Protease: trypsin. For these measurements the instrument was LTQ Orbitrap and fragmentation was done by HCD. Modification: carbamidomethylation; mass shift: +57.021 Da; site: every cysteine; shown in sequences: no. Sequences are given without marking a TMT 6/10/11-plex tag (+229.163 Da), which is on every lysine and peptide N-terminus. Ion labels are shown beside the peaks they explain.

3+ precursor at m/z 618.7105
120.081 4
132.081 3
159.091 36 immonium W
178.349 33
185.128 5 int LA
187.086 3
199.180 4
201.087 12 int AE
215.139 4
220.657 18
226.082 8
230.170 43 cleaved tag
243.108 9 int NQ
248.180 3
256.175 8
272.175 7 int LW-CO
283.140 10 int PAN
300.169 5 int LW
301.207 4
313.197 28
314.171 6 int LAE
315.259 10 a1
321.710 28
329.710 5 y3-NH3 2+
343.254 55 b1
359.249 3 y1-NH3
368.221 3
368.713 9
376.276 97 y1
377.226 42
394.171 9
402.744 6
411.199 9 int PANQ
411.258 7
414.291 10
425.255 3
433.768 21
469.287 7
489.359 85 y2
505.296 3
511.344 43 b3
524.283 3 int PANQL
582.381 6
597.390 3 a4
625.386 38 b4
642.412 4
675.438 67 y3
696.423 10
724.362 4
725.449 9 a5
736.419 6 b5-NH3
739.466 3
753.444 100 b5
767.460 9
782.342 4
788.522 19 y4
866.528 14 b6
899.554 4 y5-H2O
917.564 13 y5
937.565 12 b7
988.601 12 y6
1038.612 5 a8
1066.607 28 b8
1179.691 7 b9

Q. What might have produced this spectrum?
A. IPANQLAELWLK - almost certain, 99%

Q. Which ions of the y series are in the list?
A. y1, y2, y3, y4, y5 and y6.

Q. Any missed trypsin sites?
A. It has none.